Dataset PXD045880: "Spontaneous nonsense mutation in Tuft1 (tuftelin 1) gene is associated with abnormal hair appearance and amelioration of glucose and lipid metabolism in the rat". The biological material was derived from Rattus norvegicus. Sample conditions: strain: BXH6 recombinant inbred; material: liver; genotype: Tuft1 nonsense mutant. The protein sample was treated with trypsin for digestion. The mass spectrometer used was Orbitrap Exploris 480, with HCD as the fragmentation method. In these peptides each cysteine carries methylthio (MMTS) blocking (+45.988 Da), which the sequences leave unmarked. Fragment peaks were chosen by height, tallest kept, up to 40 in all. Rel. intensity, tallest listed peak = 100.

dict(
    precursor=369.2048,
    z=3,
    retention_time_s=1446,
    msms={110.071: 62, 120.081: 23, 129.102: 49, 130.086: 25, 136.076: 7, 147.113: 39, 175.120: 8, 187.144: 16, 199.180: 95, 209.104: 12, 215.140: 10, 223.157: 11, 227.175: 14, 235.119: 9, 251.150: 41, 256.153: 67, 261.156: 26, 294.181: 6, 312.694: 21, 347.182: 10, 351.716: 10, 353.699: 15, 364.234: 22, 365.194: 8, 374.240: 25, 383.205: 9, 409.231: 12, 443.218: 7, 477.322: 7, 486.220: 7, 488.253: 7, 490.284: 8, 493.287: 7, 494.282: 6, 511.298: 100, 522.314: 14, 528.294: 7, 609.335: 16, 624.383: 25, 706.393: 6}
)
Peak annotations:
| m/z | ion |
|---|---|
| 110.071 | immonium H |
| 129.102 | y1-18 |
| 130.086 | y1-17 |
| 147.113 | y1 |
| 353.699 | y6^2 |
| 488.253 | y9-17^2 |
| 494.282 | y4-18 |
| 609.335 | y5 |
| 706.393 | y6 |
Interpretation: IQTGPPHVEK
Posterior probability: 90%
Calculated monoisotopic mass: 1104.5928 Da
Share of listed intensity explained: 26%
Bonds covered: 3 of 9
Source protein: 5-oxoprolinase (Oplah, P97608)
Residues: 652-661
Organism: Rattus norvegicus
Observed mass: 1104.593 Da
Stretches of unproven order: I1-G4, P6-E9